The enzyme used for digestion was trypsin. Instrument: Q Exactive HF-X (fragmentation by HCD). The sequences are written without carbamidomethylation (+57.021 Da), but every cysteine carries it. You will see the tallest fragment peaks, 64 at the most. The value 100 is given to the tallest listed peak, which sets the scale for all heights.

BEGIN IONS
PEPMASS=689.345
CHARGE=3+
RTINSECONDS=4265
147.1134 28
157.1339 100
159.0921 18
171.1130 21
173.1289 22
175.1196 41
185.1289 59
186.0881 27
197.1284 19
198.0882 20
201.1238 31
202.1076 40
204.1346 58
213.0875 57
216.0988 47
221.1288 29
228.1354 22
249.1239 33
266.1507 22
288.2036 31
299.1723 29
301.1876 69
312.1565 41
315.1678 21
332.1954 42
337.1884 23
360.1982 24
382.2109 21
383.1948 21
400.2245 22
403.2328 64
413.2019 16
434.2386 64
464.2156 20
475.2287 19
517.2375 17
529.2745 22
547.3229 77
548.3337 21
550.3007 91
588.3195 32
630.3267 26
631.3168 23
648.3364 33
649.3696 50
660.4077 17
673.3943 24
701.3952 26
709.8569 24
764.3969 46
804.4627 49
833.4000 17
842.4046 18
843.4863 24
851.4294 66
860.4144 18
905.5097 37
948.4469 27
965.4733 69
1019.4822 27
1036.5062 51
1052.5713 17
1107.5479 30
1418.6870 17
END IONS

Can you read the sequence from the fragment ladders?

Neutral precursor mass: 2065.013 Da, from m/z 689.345 at charge 3+.

y series, read from the C-terminus, beginning at water plus a proton (19.018):
y1 147.1134: +128.0956 = K
y2 204.1346: +57.0212 = G
y3 332.1954: +128.0608 = Q
y4 403.2328: +71.0374 = A
y5 550.3007: +147.0679 = F
y6 649.3696: +99.0689 = V
y7 764.3969: +115.0273 = D
y8 851.4294: +87.0325 = S
y9 965.4733: +114.0439 = N
y10 1036.5062: +71.0329 = A
y11 1107.5479: +71.0417 = A
y(n) 1418.6870: +311.1391 = a gap (residues unknown)
Between the last y ion and the whole peptide (MH+): 647.33 = a gap (residues unknown)

Starting from a proton (1.007), the b series reads from the N-terminus:
b2 185.1289: +184.1216 = possibly A + L/I
b3 299.1723: +114.0434 = N
b4 400.2245: +101.0522 = T
b6 648.3364: +248.1119 = possibly F + T
b8 860.4144: +212.0780 = possibly D + P

Joining the ladders at b 860.4144 and y 1107.5479: 99.07 = V

That gives [184.1216 Da]NT[248.1119 Da][212.0780 Da]VAANSDVFAQGK; these steps do not settle the rest.

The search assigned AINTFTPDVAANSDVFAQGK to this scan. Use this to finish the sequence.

184.1216: AI, 184.121 by calculation
248.1119: FT, 248.116 by calculation
212.0780: PD, 212.080 by calculation
Its calculated mass is 2065.012 Da, and the precursor gives 2065.013.

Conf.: confident, 99%
Labelled peaks: 147.1134 y1, 157.1339 a2, 171.1130 int. VA, 185.1289 b2, 186.0881 int. AN, 198.0882 int. NT-H2O, 204.1346 y2, 213.0875 int. PD, 216.0988 int. NT, 221.1288 int. TF-CO, 228.1354 int. IN, 249.1239 int. TF, 299.1723 b3, 312.1565 int. PDV, 315.1678 y3-NH3, 332.1954 y3, 382.2109 b4-H2O, 383.1948 b4-NH3, 400.2245 b4, 403.2328 y4, 413.2019 int. TPDV, 464.2156 int. NTFT, 529.2745 b5-H2O, 550.3007 y5, 630.3267 b6-H2O, 631.3168 b6-NH3, 648.3364 b6, 649.3696 y6, 709.8569 y14 2+, 764.3969 y7, 842.4046 b8-H2O, 851.4294 y8, 860.4144 b8, 948.4469 y9-NH3, 965.4733 y9, 1019.4822 y10-NH3, 1036.5062 y10, 1107.5479 y11, 1418.6870 y14